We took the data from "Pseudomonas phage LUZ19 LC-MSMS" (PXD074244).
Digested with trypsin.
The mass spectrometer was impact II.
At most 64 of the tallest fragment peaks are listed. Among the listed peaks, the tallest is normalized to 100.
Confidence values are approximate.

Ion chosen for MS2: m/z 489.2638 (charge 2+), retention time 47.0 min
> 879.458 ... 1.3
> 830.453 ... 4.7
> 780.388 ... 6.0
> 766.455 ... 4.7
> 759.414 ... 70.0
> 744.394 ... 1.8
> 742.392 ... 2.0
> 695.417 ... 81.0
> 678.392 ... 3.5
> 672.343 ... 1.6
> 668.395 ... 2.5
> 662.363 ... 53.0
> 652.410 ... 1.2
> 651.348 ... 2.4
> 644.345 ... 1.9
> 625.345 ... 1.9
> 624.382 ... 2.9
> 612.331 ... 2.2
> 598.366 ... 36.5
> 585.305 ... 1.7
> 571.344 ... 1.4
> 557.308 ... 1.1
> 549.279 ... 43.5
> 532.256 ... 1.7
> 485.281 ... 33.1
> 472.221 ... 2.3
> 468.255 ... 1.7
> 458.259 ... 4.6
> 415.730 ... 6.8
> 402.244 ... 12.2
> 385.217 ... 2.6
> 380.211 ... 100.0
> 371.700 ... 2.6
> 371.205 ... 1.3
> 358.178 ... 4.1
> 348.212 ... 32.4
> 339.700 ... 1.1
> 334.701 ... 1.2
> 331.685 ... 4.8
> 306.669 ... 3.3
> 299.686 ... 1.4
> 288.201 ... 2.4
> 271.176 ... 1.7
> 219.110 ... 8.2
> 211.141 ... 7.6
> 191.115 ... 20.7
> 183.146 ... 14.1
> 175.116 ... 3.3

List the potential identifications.
1. FAPLM[+15.9949]NIR [0.99]

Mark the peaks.
y6²⁺ 380.211; y6-CH4SO 695.417; y6 759.414; y5 662.363; y4 549.279; y5-CH4SO 598.366; y4-CH4SO 485.281; y6-CH4SO²⁺ 348.212; a2 191.115; y3 402.244; b2 219.110; int(PL) 211.141; y7²⁺ 415.730; y5²⁺ 331.685; y7-CH4SO 766.455; y7 830.453; int(PLM[+15.9949]) 358.178; y1 175.116; y6-NH3²⁺ 371.700; y3-NH3 385.217; y2 288.201; int(PLM[+15.9949]N) 472.221; y6-NH3 742.392; y2-NH3 271.176; int(PLM[+15.9949]NI) 585.305; y4-NH3 532.256; y5-CH4SO²⁺ 299.686

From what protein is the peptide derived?
Major capsid protein (gp32, A9J7B7), residues 40 to 47.

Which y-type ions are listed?
y1, y2, y3, y4, y5, y6 and y7.

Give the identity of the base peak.
m/z 380.211 is due to y6²⁺, that is, the last 6 residues (PLMNIR), charge 2+.

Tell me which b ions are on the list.
b2.